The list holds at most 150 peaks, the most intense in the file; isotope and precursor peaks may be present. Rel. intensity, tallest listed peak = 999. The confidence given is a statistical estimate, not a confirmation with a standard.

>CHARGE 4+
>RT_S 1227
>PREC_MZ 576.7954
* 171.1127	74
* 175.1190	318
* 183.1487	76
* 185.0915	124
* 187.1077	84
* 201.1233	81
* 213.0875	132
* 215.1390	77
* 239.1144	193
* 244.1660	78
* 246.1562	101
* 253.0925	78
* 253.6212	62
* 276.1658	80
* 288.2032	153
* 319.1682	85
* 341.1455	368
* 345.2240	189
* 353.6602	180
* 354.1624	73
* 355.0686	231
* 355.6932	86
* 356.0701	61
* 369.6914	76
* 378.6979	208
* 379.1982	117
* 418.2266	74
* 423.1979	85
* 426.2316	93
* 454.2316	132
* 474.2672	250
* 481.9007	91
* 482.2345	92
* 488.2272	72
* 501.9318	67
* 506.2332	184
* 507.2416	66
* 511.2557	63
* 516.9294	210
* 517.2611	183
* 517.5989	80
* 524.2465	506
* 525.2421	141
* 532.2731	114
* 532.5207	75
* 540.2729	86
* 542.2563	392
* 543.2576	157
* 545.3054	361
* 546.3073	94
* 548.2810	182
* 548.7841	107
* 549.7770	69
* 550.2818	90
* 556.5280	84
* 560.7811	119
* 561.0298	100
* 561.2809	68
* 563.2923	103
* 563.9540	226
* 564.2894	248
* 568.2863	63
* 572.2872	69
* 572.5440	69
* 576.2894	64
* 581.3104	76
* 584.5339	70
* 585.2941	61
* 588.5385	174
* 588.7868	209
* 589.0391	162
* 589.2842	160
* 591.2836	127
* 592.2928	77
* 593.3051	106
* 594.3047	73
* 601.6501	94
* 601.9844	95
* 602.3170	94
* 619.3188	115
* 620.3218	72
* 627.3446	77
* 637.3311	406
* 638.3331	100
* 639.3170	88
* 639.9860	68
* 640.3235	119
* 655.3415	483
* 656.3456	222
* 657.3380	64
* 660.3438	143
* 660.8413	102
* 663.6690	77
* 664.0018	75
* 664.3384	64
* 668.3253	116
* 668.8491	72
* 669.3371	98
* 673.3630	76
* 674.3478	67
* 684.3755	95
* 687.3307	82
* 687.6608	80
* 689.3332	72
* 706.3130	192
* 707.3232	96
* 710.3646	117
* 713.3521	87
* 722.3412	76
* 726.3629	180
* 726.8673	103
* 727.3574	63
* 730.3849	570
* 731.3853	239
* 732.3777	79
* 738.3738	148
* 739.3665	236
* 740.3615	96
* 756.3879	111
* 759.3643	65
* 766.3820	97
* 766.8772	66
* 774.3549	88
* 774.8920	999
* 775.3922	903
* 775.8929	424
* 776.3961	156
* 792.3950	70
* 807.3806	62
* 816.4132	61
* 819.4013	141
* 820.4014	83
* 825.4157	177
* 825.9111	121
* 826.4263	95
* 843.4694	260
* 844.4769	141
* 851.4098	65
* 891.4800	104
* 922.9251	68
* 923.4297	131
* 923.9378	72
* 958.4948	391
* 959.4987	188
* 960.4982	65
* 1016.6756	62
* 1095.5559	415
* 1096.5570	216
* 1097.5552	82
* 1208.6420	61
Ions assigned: y1 +R at 175.1190, y2 +A at 246.1562, y3 +V at 345.2240, y4 +E at 474.2672, y5 +A at 545.3054, y6 +Q at 673.3630, y7 +G at 730.3849, y8 +I at 843.4694, y9 +D at 958.4948, y10 +H at 1095.5559, y10^2 at 548.2810, y11 +I at 1208.6420, y12^2 +Q at 668.8491, y13^2 +D at 726.3629, y14^2 +P at 774.8920, y14^3 at 516.9294, y15^2 +T at 825.4157, b2 +HT at 239.1144, b5 +TTT at 542.2563, b6 +L at 655.3415, b7 +T at 756.3879, b7^2 at 378.6979, y7-NH3 at 713.3521, y12-NH3^2 at 660.3438, y14-NH3^2 at 766.3820, b4-H2O at 423.1979, b5-H2O at 524.2465, b6-H2O at 637.3311, b6-H2O^2 at 319.1682, b7-H2O at 738.3738, b7-H2O^2 at 369.6914, b13-H2O^2 at 722.3412, a6 at 627.3446, p-H2O^4 at 572.2872, p-NH3^4 at 572.5440, int IG at 171.1127, int PD-CO at 185.0915, int PD at 213.0875, int TL at 215.1390, int HD at 253.0925, int PDQ at 341.1455, int PDQI at 454.2316, int PDQIHD at 706.3130, b7^2 M+1 at 379.1982, y14^3 M+1 at 517.2611, y14^3 M+2 at 517.5989, b5 M+1 at 543.2576, y5 M+1 at 546.3073, y10^2 M+1 at 548.7841, b6-H2O M+1 at 638.3331, b6 M+1 at 656.3456, y12-NH3^2 M+1 at 660.8413, y13^2 M+1 at 726.8673, y7 M+1 at 731.3853, y14-NH3^2 M+1 at 766.8772, y14^2 M+1 at 775.3922, y14^2 M+2 at 775.8929, y14^2 M+3 at 776.3961, y15^2 M+1 at 825.9111, y8 M+1 at 844.4769, y9 M+1 at 959.4987, y9 M+2 at 960.4982, y10 M+1 at 1096.5570, y10 M+2 at 1097.5552
Candidate: HTTTTLTPDQIHDIGQAEVAR
Conf.: 99%
Modified residues: none; Molecular formula: C97H158N30O35; Monoisotopic mass: 2303.1506 Da; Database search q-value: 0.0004; Source protein: Conserved hypothetical cytosolic protein (CCNA_01109, A0A0H3C8N6); Protein positions: 276-296; Protein's organism: Caulobacter vibrioides; Neutral mass: 2303.152 Da

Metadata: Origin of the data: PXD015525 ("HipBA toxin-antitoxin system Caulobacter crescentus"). The sample was taken from Caulobacter vibrioides NA1000. Recorded for this sample: strain: NA1000; material: cells; genotype: wild type; time: exponential phase; medium: PYE; extract: SCX fraction, IMAC phosphopeptide enrichment. Proteins were subjected to digestion with trypsin. The spectra come from Q Exactive, and fragmentation was by HCD.